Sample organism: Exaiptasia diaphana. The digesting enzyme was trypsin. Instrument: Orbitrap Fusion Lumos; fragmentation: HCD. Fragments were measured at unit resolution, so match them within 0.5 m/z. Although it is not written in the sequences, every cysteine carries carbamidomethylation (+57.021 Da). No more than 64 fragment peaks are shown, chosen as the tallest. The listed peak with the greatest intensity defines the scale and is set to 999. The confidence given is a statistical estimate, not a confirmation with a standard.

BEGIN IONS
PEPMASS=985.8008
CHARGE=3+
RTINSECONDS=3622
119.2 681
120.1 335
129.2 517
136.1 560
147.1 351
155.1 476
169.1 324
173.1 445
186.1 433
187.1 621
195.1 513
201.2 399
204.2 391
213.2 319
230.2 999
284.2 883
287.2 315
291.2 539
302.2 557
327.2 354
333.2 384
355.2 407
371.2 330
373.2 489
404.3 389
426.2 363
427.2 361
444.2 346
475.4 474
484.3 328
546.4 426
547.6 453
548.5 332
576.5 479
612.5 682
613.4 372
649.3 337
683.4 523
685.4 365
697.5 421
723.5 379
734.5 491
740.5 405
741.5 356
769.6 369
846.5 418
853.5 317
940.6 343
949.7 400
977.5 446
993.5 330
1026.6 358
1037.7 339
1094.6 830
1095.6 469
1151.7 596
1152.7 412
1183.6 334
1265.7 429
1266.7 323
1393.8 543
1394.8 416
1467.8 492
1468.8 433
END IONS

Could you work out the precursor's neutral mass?
The m/z less the proton mass (1.00728), all multiplied by 3, is 2954.381 Da.

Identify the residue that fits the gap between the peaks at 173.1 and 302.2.
Here the gap is 129.1, a match for glutamate (E) with its residue mass of 129.0.

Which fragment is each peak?
y1 +K 147.1
y3 +SV 333.2
y5 +NV 546.4
y6 +H 683.4
y7 +Y 846.5
y8 +F 993.5
y12 1393.8
y14^2+ +GS 769.6
b2 +AT 173.1
b3 +E 302.2
b4 +A 373.2
b5 +A 444.2
y1-18 129.2
b3-18 284.2
b4-18 355.2
b5-18 426.2
immonium F 120.1
immonium Y 136.1
y12 13C 1394.8

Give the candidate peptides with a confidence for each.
{"ATEAAEGGPAMALTFGSPSESFYHNVSVK": "99%"}